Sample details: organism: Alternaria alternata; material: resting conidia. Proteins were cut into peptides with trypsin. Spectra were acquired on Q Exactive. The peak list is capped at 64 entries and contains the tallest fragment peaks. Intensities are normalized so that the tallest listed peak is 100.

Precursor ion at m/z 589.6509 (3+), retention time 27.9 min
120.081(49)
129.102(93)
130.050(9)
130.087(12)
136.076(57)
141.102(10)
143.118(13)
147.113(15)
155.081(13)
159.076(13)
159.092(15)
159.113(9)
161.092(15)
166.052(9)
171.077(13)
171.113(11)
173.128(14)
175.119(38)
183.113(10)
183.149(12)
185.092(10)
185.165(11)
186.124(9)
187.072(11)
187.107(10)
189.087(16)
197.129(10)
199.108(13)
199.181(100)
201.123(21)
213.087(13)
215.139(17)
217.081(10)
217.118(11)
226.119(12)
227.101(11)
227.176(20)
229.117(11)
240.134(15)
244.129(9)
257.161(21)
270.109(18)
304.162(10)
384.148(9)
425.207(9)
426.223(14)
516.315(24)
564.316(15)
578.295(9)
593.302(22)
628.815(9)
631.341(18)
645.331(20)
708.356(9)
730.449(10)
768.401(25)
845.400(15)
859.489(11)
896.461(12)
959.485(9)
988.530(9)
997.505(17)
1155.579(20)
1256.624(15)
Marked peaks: 175.119 y1, 199.181 a2, 227.176 b2, 304.162 y2, 516.315 y4, 578.295 y10++, 628.815 y11++, 631.341 y5, 768.401 y6, 896.461 y7, 997.505 y8, 1155.579 y10, 1256.624 y11
Putative IDs: {"LIGGGLTGTTQHDLVER": "confident"}
PTMs: none
Formula: C75H127N23O26
Precursor mass error: -0.8 ppm
Share of listed intensity explained: 28%
Cleavages seen: 10 of 16
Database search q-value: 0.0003
Protein match: Plasma membrane ATPase (AA0117_g4580, A0A177DH71)
Precursor neutral mass: 1765.931 Da